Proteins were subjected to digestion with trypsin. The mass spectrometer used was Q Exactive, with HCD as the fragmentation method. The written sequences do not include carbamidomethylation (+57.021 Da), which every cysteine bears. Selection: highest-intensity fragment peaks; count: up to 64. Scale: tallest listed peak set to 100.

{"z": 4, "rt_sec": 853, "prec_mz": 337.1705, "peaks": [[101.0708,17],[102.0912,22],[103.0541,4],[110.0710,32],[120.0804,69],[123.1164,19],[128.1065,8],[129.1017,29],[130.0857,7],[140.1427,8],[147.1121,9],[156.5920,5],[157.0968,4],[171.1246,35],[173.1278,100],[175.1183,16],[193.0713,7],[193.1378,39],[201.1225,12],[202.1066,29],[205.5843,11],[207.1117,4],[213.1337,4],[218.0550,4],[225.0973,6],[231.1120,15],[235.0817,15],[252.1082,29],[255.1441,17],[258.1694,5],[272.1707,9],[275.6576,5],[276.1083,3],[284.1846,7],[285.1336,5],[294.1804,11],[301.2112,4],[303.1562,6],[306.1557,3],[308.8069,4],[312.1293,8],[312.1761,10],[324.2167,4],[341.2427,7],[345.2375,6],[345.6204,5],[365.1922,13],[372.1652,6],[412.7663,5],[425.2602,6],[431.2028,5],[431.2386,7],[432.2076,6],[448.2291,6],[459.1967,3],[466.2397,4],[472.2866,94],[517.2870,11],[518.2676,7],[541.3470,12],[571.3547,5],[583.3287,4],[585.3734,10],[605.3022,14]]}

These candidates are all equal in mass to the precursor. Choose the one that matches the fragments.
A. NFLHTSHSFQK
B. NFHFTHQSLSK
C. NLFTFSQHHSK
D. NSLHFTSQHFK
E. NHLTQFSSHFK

Candidate E: NHLTQFSSHFK.

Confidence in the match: confident
Peak annotations: 147.1121 [y1], 294.1804 [y2], 431.2386 [y3], 518.2676 [y4], 605.3022 [y5], 303.1562 [y5^2+], 252.1082 [b2], 365.1922 [b3], 466.2397 [b4], 129.1017 [y1-18], 130.0857 [y1-17], 432.2076 [y7-17^2+], 235.0817 [b2-17], 448.2291 [b4-18], 312.1293 [internal SSH], 372.1652 [internal SHF], 459.1967 [internal FSSH], 101.0708 [imm(Q)], 110.0710 [imm(H)], 120.0804 [imm(F)]